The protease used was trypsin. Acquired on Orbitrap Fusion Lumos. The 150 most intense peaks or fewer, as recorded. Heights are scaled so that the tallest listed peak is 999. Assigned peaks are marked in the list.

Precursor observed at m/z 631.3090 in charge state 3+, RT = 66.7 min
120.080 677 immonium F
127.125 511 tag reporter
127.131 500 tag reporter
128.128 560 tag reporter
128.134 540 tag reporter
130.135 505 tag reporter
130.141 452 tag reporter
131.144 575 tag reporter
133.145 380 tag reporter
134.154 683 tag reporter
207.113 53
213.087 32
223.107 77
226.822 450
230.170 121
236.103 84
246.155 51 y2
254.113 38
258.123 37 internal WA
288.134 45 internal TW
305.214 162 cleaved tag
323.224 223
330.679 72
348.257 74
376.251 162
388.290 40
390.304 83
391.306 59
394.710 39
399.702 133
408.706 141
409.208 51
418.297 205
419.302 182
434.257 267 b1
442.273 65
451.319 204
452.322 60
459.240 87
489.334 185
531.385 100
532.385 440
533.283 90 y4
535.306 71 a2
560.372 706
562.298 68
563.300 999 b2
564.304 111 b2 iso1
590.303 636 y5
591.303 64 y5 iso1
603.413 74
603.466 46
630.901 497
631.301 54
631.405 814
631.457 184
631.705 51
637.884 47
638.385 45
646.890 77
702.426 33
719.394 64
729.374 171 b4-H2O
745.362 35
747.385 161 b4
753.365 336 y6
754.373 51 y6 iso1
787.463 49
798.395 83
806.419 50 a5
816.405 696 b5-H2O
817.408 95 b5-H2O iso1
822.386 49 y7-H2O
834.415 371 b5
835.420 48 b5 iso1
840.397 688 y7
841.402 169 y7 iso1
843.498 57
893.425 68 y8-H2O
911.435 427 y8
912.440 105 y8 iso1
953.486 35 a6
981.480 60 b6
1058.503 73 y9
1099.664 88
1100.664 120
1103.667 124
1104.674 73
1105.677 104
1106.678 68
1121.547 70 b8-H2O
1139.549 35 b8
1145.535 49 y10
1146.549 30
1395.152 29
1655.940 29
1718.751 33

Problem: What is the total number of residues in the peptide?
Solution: Residue count: 14.

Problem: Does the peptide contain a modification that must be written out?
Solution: Yes: a TMTpro tag on the N-terminus.

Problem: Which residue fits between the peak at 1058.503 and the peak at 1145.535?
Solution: A residue mass of 87.032, that of serine (S), matches the observed gap of 87.032.

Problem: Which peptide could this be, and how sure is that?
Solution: [+304.2071]-EEPSSFASYGTWAR - secure